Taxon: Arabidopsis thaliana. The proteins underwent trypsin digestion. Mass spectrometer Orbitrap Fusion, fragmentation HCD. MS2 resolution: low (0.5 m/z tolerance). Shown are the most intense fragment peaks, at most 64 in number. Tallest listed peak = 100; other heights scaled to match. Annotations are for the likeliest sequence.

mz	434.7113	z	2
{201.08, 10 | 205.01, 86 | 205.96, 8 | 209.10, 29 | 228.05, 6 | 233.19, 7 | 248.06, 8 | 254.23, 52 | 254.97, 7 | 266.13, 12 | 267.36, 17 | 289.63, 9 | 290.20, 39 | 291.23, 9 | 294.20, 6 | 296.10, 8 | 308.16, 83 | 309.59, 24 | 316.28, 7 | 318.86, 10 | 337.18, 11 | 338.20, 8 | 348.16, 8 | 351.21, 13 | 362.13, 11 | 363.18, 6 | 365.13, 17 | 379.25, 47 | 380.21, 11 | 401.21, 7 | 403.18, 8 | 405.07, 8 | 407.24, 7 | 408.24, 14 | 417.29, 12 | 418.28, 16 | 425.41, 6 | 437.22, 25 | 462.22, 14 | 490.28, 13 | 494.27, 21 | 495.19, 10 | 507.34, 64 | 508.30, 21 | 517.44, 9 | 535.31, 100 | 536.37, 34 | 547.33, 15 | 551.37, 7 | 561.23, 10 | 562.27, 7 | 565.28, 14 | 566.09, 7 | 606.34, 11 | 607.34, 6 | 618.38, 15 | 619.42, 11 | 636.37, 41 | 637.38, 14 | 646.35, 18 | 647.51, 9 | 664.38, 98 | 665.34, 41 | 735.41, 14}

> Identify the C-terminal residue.
The residue is aspartate (D).

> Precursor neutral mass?
First m/z − 1.00728, then × 2: 867.408 Da.

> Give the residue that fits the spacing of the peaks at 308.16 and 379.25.
That is a gap of 71.09, so it matches alanine (A) (residue mass 71.04).

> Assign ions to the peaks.
y2 (205.01), b3-H2O (290.20), b3 (308.16), b4 (379.25), b4 M+1 (380.21), b5-H2O (418.28), y5 (490.28), b6 (535.31), b6 M+1 (536.37), y6 (561.23), b7-H2O (646.35), b7-H2O M+1 (647.51), b7 (664.38), b7 M+1 (665.34), b8 (735.41)

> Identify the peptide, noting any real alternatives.
#1 GLHAGVEAD | 99%

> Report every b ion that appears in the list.
b3, b4, b6, b7 and b8.

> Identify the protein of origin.
Splicing factor Cactin (CTN, F4I2J8), residues 372 to 380 (shared; other genes: 2).

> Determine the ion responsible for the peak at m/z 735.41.
The signal at m/z 735.41 is annotated b8: the first 8 residues (GLHAGVEA), charge 1+.

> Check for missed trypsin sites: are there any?
The peptide contains none.